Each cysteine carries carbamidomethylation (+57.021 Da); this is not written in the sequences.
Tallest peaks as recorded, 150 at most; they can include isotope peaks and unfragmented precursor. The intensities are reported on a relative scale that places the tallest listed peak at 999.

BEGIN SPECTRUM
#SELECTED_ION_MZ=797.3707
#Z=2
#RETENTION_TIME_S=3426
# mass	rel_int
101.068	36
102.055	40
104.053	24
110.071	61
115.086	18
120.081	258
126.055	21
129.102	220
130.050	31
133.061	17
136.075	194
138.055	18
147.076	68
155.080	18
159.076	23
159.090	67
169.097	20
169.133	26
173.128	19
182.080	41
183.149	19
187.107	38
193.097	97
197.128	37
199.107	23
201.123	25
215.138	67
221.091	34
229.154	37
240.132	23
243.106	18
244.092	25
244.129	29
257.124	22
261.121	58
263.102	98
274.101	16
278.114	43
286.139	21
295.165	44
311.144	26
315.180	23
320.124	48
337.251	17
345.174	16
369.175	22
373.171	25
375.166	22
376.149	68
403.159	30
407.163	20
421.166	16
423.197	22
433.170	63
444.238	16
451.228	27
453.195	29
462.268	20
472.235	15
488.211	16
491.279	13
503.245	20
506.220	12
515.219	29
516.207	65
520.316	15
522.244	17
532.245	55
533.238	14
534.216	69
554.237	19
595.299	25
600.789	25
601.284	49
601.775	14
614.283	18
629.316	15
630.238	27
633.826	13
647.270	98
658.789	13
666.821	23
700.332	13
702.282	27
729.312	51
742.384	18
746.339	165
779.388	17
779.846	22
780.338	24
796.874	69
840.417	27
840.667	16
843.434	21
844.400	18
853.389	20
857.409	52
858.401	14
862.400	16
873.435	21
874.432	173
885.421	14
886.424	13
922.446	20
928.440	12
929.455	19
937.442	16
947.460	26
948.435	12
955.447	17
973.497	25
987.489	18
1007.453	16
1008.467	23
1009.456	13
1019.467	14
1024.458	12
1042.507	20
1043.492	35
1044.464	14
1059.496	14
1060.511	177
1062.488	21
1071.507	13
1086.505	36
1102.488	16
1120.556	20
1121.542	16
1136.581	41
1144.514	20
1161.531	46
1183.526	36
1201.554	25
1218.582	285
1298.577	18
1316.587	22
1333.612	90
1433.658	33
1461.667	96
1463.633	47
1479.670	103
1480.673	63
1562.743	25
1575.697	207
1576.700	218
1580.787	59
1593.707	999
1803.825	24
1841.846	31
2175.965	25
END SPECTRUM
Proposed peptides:
* (+42.01)-AFDGTWKVDRNEN - high, 99%
Modified residues: acetylation on the N-terminus
Elemental formula: C69H100N20O24
Calculated monoisotopic mass: 1592.7219 Da
Precursor error: +3.1 ppm
Share of listed intensity explained: 34%
From protein: Fatty acid-binding protein, intestinal (Fabp2, P55050)
Residues: 2-14
Organism: Mus musculus
Assigned peaks:
| m/z | ion |
|---|---|
| 102.055 | E immonium |
| 120.081 | F immonium |
| 133.061 | y1 |
| 159.090 | W immonium |
| 244.092 | y2-H2O |
| 261.121 | b2 |
| 274.101 | internal DGT |
| 320.124 | internal FDG |
| 376.149 | b3 |
| 421.166 | internal FDGT |
| 433.170 | b4 |
| 506.220 | a5 |
| 515.219 | y4-NH3 |
| 516.207 | b5-H2O |
| 522.244 | y8-NH3 2+ |
| 532.245 | y4 |
| 534.216 | b5 |
| 600.789 | b10-H2O 2+ |
| 601.284 | b10-NH3 2+ |
| 647.270 | y5 |
| 658.789 | y11-NH3 2+ |
| 666.821 | b11 2+ |
| 702.282 | b6-H2O |
| 729.312 | y6-NH3 |
| 746.339 | y6 |
| 857.409 | y7-NH3 |
| 874.432 | y7 |
| 929.455 | b8-H2O |
| 947.460 | b8 |
| 1042.507 | y8-H2O |
| 1043.492 | y8-NH3 |
| 1044.464 | b9-H2O |
| 1060.511 | y8 |
| 1062.488 | b9 |
| 1201.554 | b10-NH3 |
| 1218.582 | b10 |
| 1316.587 | y11-NH3 |
| 1333.612 | y11 |
| 1461.667 | b12 |

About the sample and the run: The sample was taken from Mus musculus. FACS-sorted cells or tissue homogenised in 6 M guanidine HCl, 80% acetonitrile precipitation, HLB µElution SPE, reduction and alkylation; nano-flow LC-MS/MS on Q Exactive Plus, data-dependent acquisition, PEAKS identification. No protease was added before measurement.